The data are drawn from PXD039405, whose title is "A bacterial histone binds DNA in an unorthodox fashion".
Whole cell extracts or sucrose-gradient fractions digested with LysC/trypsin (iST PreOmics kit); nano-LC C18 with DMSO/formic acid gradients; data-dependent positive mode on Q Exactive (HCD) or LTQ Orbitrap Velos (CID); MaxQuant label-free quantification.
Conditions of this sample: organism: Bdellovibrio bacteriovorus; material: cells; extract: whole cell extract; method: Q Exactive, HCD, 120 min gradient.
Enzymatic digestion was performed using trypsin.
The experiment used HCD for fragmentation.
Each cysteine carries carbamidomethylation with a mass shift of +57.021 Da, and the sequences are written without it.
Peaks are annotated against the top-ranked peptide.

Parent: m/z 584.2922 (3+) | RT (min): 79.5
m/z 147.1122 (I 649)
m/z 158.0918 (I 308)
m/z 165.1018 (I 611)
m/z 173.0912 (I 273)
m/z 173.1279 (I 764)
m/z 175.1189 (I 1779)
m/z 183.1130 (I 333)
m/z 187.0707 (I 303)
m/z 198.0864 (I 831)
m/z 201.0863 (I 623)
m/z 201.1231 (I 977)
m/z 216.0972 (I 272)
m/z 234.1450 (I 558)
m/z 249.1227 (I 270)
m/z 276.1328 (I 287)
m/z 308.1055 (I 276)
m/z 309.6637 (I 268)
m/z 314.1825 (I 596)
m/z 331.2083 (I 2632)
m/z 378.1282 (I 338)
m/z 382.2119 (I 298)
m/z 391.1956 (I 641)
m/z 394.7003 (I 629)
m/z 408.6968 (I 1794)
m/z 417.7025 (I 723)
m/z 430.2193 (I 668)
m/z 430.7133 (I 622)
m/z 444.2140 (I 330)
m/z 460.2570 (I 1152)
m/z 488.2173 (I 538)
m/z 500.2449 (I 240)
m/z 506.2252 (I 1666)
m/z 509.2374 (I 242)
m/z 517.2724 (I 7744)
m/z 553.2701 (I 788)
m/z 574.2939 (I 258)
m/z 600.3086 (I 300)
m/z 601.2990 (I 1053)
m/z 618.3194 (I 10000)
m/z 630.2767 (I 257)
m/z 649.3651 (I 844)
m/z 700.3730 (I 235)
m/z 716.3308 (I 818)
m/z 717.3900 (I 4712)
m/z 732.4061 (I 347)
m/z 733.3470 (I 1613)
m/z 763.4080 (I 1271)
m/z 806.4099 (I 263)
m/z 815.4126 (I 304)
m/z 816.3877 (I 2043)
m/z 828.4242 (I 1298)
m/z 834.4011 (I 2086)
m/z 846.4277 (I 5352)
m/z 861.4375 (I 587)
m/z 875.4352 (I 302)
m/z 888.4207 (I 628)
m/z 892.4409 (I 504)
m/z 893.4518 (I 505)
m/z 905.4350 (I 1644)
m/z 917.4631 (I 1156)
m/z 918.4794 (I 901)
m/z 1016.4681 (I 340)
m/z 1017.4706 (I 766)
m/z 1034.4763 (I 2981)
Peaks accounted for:
175.1189 y1 +R
331.2083 y3 +GV
460.2570 y4 +E
517.2724 y5 +G
618.3194 y6 +T
309.6637 y6^2+
717.3900 y7 +V
846.4277 y8 +E
917.4631 y9 +A
391.1956 b3 +KFD
506.2252 b4 +D
733.3470 b6 +IN
834.4011 b7 +T
417.7025 b7^2+
905.4350 b8 +A
1034.4763 b9 +E
158.0918 y1-NH3
314.1825 y3-NH3
500.2449 y5-NH3
600.3086 y6-H2O
828.4242 y8-H2O
488.2173 b4-H2O
601.2990 b5-H2O
716.3308 b6-NH3
816.3877 b7-H2O
408.6968 b7-H2O^2+
444.2140 b8-H2O^2+
1016.4681 b9-H2O
173.0912 TA internal
173.1279 VT-CO internal
183.1130 VT-H2O internal
187.0707 GE internal
198.0864 NT-H2O internal
201.0863 AE internal
201.1231 VT internal
216.0972 NT internal
378.1282 FDD internal
Leading candidate: KFDDINTAEVTGEGVR (confidence 99%)
Formula: C74H119N21O28
Backbone bonds with an ion: 11 of 15
Source protein: Putative inactivated Zn-dependent peptidase, PMBA ortholog (pmbA, Q6MPA0)
Position in protein: 197-212
Species: Bdellovibrio bacteriovorus
Neutral mass: 1749.855 Da
Order taken from the database: K1-D3, I5-N6, G14-V15